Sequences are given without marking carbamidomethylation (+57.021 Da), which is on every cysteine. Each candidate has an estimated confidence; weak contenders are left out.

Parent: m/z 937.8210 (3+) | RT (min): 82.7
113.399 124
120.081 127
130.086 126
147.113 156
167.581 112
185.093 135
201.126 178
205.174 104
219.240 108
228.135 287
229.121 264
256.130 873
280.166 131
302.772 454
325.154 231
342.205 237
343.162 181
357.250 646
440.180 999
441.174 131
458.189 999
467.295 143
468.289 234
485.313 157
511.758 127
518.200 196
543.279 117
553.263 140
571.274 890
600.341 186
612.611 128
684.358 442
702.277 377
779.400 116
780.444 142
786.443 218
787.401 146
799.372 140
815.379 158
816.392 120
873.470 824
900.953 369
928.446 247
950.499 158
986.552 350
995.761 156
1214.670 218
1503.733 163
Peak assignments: y_1-NH3 (130.086); y_1 (147.113); internal PS (185.093); internal LS (201.126); a_2 (228.135); internal DL (229.121); b_2 (256.130); b_3-H2O (325.154); internal DLI (342.205); b_3 (343.162); y_3 (357.250); b_4-H2O (440.180); b_4 (458.189); y_4-NH3 (468.289); y_4 (485.313); a_5 (543.279); b_5-H2O (553.263); b_5 (571.274); y_5 (600.341); b_6 (684.358); internal PSLCED (702.277); y_7 (786.443); b_7 (799.372); y_8 (873.470); y_16^2 (900.953); y_17^2 (950.499); y_9 (986.552); y_11 (1214.670); y_13 (1503.733)
Top hit: (fo)-NLSDLIDLVPSLCEDLLSSVDQPLK [0.90]
Monoisotopic mass: 2810.4259 Da
Precursor error: +5.4 ppm
Share of listed intensity explained: 78%
Bonds covered: 17 of 24
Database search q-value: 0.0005
Neutral mass: 2810.441 Da

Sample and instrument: The study's record names Mus musculus and Rattus norvegicus. Digestion protease: trypsin. For these spectra the fragmentation method was HCD.